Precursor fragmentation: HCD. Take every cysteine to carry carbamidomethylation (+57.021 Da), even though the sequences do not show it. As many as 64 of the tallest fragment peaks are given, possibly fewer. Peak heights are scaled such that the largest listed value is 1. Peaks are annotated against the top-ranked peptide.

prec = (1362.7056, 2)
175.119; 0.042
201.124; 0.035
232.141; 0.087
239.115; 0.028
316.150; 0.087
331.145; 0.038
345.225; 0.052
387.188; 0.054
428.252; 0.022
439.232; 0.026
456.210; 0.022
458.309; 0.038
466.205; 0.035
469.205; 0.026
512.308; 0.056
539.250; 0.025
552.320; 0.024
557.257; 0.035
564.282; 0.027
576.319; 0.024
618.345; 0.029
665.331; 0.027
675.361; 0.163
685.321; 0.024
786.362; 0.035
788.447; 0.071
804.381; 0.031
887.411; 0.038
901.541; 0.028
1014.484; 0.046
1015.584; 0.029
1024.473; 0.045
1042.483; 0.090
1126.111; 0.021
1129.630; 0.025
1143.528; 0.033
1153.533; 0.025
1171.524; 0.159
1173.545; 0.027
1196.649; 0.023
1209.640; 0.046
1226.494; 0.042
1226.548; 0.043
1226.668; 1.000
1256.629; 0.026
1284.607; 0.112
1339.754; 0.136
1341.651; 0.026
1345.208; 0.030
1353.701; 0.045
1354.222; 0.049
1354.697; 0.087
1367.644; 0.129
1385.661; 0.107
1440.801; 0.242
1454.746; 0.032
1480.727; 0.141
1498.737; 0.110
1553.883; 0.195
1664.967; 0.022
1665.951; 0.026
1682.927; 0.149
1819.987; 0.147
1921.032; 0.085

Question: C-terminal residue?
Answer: R, arginine.

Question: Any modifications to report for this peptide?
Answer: Negative.

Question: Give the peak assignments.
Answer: 175.119 = y1+ +R, 232.141 = y2+ +G, 345.225 = y3+ +I, 458.309 = y4+ +I, 618.345 = y5+ +C, 675.361 = y6+ +G, 788.447 = y7+ +I, 1226.668 = y11+, 1339.754 = y12+ +I, 1440.801 = y13+ +T, 1553.883 = y14+ +L, 1682.927 = y15+ +E, 1819.987 = y16+ +H, 1921.032 = y17+ +T, 201.124 = b2+ +SL, 316.150 = b3+ +D, 387.188 = b4+ +A, 804.381 = b8+, 1042.483 = b10+ +TH, 1171.524 = b11+ +E, 1284.607 = b12+ +L, 1385.661 = b13+ +T, 1498.737 = b14+ +I, 1209.640 = y11-NH3+, 456.210 = b5-H2O+, 557.257 = b6-H2O+, 685.321 = b7-H2O+, 786.362 = b8-H2O+, 887.411 = b9-H2O+, 1024.473 = b10-H2O+, 1367.644 = b13-H2O+, 1480.727 = b14-H2O+, 1014.484 = a10+, 1143.528 = a11+, 1353.701 = precursor-H2O++, 239.115 = internal TH, 331.145 = internal IGC, 439.232 = internal IPNN, 469.205 = internal TTHE

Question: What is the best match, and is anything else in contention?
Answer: SLDASTQTTHELTIPNNLIGCIIGR (confidence 0.99)

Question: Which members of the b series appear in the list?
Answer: b2, b3, b4, b8, b10, b11, b12, b13 and b14.

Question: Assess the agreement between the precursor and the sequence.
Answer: We calculate m/z 1362.7029, so the error is +2.0 ppm.

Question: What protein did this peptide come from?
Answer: Poly(rC)-binding protein 1 (PCBP1, Q15365), residues 273 to 297.